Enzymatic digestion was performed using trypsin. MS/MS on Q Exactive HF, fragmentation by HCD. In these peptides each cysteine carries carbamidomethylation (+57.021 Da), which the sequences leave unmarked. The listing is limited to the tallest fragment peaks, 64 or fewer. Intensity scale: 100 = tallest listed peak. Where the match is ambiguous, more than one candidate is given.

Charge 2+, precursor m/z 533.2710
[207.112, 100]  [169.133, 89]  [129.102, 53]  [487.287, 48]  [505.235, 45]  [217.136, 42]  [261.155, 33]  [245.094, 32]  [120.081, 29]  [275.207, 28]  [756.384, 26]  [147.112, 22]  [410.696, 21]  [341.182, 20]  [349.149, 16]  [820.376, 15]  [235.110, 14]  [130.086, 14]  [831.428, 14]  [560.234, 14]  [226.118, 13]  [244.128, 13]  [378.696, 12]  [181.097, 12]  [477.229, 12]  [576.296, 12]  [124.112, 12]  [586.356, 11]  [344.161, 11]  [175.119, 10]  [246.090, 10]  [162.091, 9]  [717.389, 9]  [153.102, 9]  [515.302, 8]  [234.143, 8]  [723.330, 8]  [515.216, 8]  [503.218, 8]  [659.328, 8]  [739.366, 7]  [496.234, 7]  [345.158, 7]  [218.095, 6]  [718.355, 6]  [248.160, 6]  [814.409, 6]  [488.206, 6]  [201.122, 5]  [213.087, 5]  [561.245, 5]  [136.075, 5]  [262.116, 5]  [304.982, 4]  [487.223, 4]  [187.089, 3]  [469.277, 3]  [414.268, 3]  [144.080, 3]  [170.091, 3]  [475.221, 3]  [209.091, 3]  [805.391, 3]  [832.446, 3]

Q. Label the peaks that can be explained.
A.
147.112 → y1+ +K
275.207 → y2+ +K
487.287 → y4+ +PD
586.356 → y5+ +V
717.389 → y6+ +M
831.428 → y7+ +N
235.110 → b2+ +SF
349.149 → b3+ +N
129.102 → y1-H2O+
130.086 → y1-NH3+
469.277 → y4-H2O+
814.409 → y7-NH3+
561.245 → b5-H2O+
207.112 → a2+
341.182 → internal PDK
345.158 → internal NMV
120.081 → imm. F

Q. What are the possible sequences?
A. SFNMVPDKK
Conf.: firm, 99%

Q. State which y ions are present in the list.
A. y1, y2, y4, y5, y6 and y7.

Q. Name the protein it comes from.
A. Centromere protein C (Cenpc, P49452), residues 680 to 688.

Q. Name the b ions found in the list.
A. b2 and b3.